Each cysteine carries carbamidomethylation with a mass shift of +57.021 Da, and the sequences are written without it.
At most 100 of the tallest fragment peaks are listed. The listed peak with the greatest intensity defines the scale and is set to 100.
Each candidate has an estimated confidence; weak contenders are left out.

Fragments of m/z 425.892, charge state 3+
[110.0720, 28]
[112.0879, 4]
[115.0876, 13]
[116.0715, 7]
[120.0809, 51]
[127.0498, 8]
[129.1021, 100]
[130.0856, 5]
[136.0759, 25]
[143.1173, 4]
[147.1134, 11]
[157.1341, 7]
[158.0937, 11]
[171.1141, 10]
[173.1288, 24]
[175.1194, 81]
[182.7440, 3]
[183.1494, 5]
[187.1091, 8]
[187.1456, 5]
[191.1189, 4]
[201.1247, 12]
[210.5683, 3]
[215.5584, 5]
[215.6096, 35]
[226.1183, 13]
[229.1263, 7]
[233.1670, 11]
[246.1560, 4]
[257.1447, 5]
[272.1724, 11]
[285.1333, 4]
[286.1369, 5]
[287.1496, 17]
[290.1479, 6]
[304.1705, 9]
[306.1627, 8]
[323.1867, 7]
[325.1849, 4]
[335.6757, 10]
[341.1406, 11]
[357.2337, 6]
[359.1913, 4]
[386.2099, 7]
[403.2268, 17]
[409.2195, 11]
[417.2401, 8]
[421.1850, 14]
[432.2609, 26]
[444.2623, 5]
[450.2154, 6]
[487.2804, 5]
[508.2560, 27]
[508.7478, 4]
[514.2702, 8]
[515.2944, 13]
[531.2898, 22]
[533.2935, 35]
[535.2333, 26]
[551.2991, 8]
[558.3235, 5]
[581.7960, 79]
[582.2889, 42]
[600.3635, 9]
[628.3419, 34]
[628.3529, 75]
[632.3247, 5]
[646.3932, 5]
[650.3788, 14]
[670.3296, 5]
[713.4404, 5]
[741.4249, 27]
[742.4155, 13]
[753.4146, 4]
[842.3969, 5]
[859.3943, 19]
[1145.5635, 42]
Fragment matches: 175.1194 -> y1; 290.1479 -> y2; 421.1850 -> y3; 535.2333 -> y4; 859.3943 -> y7; 508.2560 -> y8++; 581.7960 -> y9++; 628.3529 -> b5; 158.0937 -> y1-NH3; 842.3969 -> y7-NH3; 1145.5635 -> y9-NH3; 306.1627 -> b5-NH3++; 233.1670 -> a2; 600.3635 -> a5; 325.1849 -> int PNL; 112.0879 -> R-NH3 immonium; 120.0809 -> F immonium
Top hit: LFRPNLNMDR - 0.99
Modified residues: none | Chemical formula: C55H90N18O15S | Backbone bonds with an ion: 8 of 9 | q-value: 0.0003 | Protein's organism: Bos taurus | Observed mass: 1274.654 Da | Order not fixed by the main ion series: P4-N5
Likely interfering peptide: KVFASLPQVER [z=3] - 403.2268 -> y3; 531.2898 -> y4; 628.3419 -> y5; 646.3932 -> b6; 741.4249 -> y6

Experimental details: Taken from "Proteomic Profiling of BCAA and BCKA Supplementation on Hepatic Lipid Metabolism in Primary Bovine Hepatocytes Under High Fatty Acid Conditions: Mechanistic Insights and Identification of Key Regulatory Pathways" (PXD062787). Taxon: Bos taurus. Recorded for this sample: material: primary hepatocytes; treatment: BCAA supplementation (33% extra valine, leucine, isoleucine); medium: serum-free medium mimicking early postpartum plasma with 1 mM fatty acids; time: 72 h. Protease used: trypsin. Mass spectrometer used: Q Exactive.